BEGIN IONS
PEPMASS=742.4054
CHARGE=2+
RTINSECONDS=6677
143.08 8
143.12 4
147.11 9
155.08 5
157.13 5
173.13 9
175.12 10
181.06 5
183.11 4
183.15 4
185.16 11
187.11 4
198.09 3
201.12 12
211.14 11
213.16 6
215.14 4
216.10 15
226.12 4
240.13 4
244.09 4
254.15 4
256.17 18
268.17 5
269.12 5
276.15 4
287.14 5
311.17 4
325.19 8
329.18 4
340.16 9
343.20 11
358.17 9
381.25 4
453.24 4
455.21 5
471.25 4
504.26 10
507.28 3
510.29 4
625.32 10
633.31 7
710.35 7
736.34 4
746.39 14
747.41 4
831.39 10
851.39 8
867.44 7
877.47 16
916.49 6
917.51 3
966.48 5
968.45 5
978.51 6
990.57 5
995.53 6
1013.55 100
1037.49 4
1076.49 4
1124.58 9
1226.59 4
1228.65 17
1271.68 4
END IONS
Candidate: AAISQPGILEDLEK (confident, 99%)
Mods: none
Molecular formula: C65H110N16O23
Theoretical neutral mass: 1482.7930 Da
Mass error: +2.2 ppm
Backbone bonds with an ion: 11 of 13
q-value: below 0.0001
Order not shown by the fragments: D11-L12
Matched peaks: 143.08 is b2, 147.11 is y1, 155.08 is internal-PG, 173.13 is internal-IS-CO, 183.11 is internal-IS-H2O, 198.09 is internal-SQ-H2O, 201.12 is internal-IS, 216.10 is internal-SQ, 226.12 is internal-QP, 256.17 is b3, 268.17 is internal-PGI, 276.15 is y2, 311.17 is internal-ISQ-H2O, 325.19 is b4-H2O, 329.18 is internal-ISQ, 343.20 is b4, 381.25 is internal-PGIL, 453.24 is b5-H2O, 471.25 is b5, 504.26 is y4, 507.28 is y9^2, 510.29 is internal-PGILE, 625.32 is b7, 633.31 is y5, 746.39 is y6, 916.49 is y8, 995.53 is y9-H2O, 1013.55 is y9, 1124.58 is y10-NH3, 1228.65 is y11

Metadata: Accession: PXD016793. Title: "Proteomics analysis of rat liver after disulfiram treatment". Sample from Rattus norvegicus. The protease here was trypsin. How were the spectra acquired? On Q Exactive, using HCD.